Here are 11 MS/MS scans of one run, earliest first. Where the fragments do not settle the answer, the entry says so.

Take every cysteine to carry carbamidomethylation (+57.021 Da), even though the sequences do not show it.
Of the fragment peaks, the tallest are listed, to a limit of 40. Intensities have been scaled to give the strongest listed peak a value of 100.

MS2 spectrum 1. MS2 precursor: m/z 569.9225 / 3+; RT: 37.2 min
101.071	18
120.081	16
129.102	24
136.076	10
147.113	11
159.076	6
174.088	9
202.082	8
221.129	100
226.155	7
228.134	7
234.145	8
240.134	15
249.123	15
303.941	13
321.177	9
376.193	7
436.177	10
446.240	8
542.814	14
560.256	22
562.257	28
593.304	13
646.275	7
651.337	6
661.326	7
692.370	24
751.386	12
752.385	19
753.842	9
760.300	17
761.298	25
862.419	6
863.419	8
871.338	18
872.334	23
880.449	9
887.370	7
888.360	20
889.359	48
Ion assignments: 174.09 (a2), 202.08 (b2), 376.19 (y3), 562.26 (y5), 661.33 (y6), 753.84 (y13(2+))
ID: NSSGWKEEEVGESRN
P(correct): 90%

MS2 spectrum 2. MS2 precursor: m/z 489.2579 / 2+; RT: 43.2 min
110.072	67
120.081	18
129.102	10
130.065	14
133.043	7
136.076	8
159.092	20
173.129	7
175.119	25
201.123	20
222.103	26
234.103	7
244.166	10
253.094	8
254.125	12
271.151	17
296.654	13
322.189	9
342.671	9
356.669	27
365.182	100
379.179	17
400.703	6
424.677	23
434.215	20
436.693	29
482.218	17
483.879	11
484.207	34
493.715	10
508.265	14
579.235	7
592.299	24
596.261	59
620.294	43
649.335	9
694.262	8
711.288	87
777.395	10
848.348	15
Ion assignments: 173.13 (a2), 175.12 (y1), 201.12 (b2), 649.34 (y5), 777.40 (y6)
ID: VTQTELMR
P(correct): 90%
Further peaks fit a co-eluting peptide: NRYWHDNCFR (3+, m/z 489.88): 271.15 (b2), 322.19 (y2), 434.22 (b3), 482.22 (y3), 596.26 (y4), 620.29 (b4), 711.29 (y5), 848.35 (y6)

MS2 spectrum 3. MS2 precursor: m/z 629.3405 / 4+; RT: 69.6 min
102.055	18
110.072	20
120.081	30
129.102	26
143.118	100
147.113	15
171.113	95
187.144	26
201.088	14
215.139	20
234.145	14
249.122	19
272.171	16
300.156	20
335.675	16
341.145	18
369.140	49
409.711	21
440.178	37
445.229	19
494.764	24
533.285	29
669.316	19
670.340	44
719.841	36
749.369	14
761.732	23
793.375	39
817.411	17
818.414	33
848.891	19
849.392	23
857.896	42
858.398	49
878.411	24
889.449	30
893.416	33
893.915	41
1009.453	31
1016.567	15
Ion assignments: 102.06 (immonium E), 129.10 (y1-18), 147.11 (y1), 187.14 (a2), 215.14 (b2), 1016.57 (y8)
ID: LTQEKEQQESLALEELELQKK
P(correct): 60%

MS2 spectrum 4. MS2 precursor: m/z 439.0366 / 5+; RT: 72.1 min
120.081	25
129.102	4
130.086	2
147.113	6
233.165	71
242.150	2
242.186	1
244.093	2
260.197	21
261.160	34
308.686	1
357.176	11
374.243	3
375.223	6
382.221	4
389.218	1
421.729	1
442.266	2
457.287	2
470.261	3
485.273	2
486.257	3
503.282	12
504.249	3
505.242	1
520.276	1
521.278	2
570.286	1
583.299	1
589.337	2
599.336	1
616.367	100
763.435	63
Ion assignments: 120.08 (immonium F), 421.73 (y8(2+)), 457.29 (y4), 570.29 (b10(2+))
ID: MKNPFAHLAEPLDAAQPGKR
P(correct): 60%

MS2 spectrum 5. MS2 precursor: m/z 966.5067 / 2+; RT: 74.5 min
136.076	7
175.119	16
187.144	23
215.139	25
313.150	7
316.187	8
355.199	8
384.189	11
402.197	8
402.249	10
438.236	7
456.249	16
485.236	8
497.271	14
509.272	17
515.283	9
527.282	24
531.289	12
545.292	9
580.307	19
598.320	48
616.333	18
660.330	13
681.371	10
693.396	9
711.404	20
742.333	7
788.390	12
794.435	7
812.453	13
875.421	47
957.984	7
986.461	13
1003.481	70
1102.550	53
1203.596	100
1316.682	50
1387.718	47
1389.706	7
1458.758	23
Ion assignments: 175.12 (y1), 187.14 (a2), 215.14 (b2), 316.19 (b3), 355.20 (b4-18), 402.25 (y3), 456.25 (b5-18), 527.28 (b6-18), 531.29 (y4), 545.29 (b6), 598.32 (b7-18), 616.33 (b7), 660.33 (y5), 711.40 (b8-18), 788.39 (y6), 812.45 (b9-18), 875.42 (y7), 957.98 (precursor-17(2+)), 986.46 (y8-17), 1003.48 (y8), 1102.55 (y9), 1203.60 (y10), 1316.68 (y11), 1387.72 (y12), 1458.76 (y13)
ID: TLTGTAALTVQSQEENLR
P(correct): 99%

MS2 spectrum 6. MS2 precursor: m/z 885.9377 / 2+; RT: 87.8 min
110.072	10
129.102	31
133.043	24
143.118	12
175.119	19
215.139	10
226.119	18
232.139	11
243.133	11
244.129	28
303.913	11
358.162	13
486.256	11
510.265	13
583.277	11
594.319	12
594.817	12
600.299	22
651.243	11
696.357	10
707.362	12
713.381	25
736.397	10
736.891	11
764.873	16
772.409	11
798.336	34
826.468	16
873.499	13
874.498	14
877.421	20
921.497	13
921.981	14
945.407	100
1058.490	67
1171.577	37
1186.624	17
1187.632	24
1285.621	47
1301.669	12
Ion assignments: 133.04 (immonium C(cam)), 175.12 (y1), 215.14 (a2), 232.14 (y2), 243.13 (b2), 244.13 (internal DK), 358.16 (b3), 486.26 (b4), 583.28 (b5-17), 600.30 (b5), 696.36 (b6-17), 707.36 (y11(2+)), 713.38 (b6), 764.87 (y12(2+)), 798.34 (y6), 826.47 (b7), 877.42 (precursor-17(2+)), 945.41 (y7), 1058.49 (y8), 1171.58 (y9), 1285.62 (y10)
ID: LEDKNLIFFCQMGR
P(correct): 99%

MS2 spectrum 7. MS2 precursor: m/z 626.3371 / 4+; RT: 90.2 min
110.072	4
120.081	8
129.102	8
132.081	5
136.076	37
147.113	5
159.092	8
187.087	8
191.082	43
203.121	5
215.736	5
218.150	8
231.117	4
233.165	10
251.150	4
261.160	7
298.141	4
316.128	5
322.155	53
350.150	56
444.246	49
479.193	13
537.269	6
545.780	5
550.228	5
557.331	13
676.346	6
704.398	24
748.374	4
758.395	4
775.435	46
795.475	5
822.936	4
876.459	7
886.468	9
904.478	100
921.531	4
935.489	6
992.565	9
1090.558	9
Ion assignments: 676.35 (y5), 876.46 (y7)
ID: TAKDVVEKGEVAGQTLSLMEQLR
P(correct): 60%
Further peaks fit a co-eluting peptide: YWEAFLPEAK (2+, m/z 627.31): 147.11 (y1), 218.15 (y2), 350.15 (b2), 444.25 (y4), 479.19 (b3), 550.23 (b4), 557.33 (y5), 704.40 (y6), 775.44 (y7), 904.48 (y8), 1090.56 (y9)

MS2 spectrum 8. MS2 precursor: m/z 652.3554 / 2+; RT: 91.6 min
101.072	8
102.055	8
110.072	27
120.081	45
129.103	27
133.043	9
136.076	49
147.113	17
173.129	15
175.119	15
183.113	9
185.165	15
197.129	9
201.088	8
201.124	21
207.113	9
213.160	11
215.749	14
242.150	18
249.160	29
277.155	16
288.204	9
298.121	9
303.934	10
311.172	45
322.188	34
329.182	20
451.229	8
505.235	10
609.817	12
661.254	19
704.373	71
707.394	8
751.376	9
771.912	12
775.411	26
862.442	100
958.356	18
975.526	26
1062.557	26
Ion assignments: 101.07 (a2), 120.08 (immonium F), 173.13 (internal LS-28), 175.12 (y1), 183.11 (internal LS-18), 201.12 (internal LS), 242.15 (b3), 311.17 (b4-18), 322.19 (y2), 329.18 (b4), 704.37 (y6), 775.41 (y7), 862.44 (y8), 975.53 (y9), 1062.56 (y10)
ID: GALSISAPLGDFR
P(correct): 99%

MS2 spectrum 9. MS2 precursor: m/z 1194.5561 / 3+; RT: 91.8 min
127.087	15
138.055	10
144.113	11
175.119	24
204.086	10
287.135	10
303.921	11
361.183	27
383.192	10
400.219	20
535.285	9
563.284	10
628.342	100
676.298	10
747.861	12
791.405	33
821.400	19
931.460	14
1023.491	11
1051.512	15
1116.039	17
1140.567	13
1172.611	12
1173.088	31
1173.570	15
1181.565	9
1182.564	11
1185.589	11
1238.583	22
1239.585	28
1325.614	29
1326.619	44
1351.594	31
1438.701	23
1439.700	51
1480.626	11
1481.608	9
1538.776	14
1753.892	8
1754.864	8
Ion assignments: 175.12 (y1), 676.30 (y11(2+)), 747.86 (b13(2+)), 821.40 (b14(2+)), 1051.51 (b18(2+)), 1116.04 (b19(2+)), 1140.57 (b10), 1351.59 (y11), 1480.63 (y12)
ID: KLCMAALSHQPQEFPTYVEPTNDEICEAFR
P(correct): 60%

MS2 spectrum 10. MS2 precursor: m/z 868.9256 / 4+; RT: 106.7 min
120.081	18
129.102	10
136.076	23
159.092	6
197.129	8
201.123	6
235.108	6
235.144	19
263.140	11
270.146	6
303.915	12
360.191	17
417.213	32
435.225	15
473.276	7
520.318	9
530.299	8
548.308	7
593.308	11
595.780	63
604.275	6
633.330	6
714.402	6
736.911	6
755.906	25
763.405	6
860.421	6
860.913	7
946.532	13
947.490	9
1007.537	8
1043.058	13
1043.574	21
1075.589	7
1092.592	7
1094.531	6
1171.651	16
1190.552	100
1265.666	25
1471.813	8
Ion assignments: 604.28 (y5)
ID: CVLEVISDSLSKPSPMPVSPECLETLQGDER
P(correct): 55%

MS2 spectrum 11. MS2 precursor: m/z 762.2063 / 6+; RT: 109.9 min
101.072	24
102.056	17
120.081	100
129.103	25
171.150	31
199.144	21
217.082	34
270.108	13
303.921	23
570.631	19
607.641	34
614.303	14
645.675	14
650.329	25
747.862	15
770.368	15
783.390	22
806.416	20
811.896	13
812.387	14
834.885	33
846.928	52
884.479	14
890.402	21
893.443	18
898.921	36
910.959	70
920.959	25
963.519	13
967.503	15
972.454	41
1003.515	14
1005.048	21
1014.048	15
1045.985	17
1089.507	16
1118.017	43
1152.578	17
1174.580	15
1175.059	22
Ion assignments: 101.07 (immonium Q), 102.06 (immonium E), 120.08 (immonium F), 129.10 (y1-18), 171.15 (a2), 199.14 (b2), 217.08 (internal SE), 607.64 (b16(3+)), 770.37 (y12(2+)), 834.89 (y13(2+)), 846.93 (b15(2+)), 890.40 (y14-17(2+)), 898.92 (y14(2+)), 910.96 (b16(2+)), 967.50 (b17(2+)), 972.45 (y15(2+)), 1045.99 (y16(2+)), 1089.51 (y17(2+)), 1118.02 (y18(2+))
ID: VVFEKPFGHDHLSAQQLASELGSFFQEEEMYRVDHYLGK
P(correct): 90%

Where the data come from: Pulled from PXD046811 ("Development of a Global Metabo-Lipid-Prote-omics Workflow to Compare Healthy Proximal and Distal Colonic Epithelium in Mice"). The sample was obtained from Mus musculus. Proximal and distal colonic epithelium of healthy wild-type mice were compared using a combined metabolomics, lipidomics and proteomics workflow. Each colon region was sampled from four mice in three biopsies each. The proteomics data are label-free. Sample conditions: genotype: wild type; health: healthy. Protease used: trypsin. Mass spectrometer: Q Exactive HF-X. Fragmentation method: HCD.